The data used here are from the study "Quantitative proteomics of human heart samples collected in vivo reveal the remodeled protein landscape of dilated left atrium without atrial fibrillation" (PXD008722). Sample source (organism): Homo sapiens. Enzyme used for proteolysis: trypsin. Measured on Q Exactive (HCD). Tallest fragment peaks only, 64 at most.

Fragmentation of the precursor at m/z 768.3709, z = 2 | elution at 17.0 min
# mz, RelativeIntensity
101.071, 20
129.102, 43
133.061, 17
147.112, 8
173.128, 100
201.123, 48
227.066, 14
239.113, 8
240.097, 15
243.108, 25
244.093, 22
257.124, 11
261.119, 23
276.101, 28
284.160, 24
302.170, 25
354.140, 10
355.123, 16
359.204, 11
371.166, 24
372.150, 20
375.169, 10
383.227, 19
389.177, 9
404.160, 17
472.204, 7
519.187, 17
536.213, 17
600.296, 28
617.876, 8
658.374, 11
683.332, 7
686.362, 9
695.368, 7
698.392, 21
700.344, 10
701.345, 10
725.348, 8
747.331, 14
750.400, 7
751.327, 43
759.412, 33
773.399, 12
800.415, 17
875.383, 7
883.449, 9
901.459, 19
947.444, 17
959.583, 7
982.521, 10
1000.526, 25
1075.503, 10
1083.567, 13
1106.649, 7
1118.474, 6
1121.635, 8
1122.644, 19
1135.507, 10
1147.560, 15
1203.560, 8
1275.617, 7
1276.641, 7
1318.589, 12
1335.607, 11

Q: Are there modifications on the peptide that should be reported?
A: The answer is yes: oxidation on M10.

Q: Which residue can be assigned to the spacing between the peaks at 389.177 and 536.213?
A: The gap is 147.036, which matches methionine (M) with oxidation, residue mass 147.035.

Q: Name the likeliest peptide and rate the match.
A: TVTVKEDQVM(ox)QQN 99%

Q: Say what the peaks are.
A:
173.128 a2
201.123 b2
276.101 internal-M(ox)Q
1000.526 b9
302.170 b3
243.108 y2-H2O
284.160 b3-H2O
371.166 y3-H2O
261.119 y2
244.093 y2-NH3
372.150 y3-NH3
101.071 immonium Q
901.459 b8
383.227 b4-H2O
519.187 y4-NH3
536.213 y4
404.160 internal-M(ox)QQ
133.061 y1
1147.560 b10
1083.567 b10-CH4SO
773.399 b7
1318.589 y11-NH3
257.124 internal-QQ
658.374 b6
1335.607 y11
982.521 b9-H2O
1135.507 y9
375.169 internal-QVM(ox)
883.449 b8-H2O
389.177 y3
1275.617 b11
472.204 internal-EDQV
1118.474 y9-NH3